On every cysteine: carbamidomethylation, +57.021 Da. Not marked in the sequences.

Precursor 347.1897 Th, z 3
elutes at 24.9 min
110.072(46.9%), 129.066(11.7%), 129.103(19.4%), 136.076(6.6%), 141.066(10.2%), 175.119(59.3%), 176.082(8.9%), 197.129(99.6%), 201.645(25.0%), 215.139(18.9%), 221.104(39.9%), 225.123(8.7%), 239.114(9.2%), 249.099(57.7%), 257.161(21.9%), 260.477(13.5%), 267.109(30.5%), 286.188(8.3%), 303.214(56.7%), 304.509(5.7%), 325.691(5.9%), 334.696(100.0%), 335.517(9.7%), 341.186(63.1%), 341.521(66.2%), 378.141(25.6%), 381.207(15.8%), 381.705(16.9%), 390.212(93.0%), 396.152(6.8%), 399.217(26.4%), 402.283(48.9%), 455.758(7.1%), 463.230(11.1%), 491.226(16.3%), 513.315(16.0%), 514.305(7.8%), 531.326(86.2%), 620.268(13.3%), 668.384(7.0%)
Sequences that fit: {"ELEHEVKR": "99%"}
Precursor mass error: +1.4 ppm
Cleavages seen: 7 of 7
Assigned peaks: immonium H 110.072; y1 175.119; y3^2 201.645; a2 215.139; b2-H2O 225.123; int(EH-CO) 239.114; int(EH-H2O) 249.099; y4-H2O^2 257.161; int(EH) 267.109; y2-NH3 286.188; y2 303.214; y5-H2O^2 325.691; y5^2 334.696; precursor-H2O^3 341.186; precursor-H2O^3 iso1 341.521; int(EHE-H2O) 378.141; y6-H2O^2 390.212; int(EHE) 396.152; y6^2 399.217; y3 402.283; y7^2 455.758; b4-H2O 491.226; y4-H2O 513.315; y4 531.326; b5-H2O 620.268; y5 668.384

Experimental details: The sample originates from Homo sapiens. Fragmentation: HCD.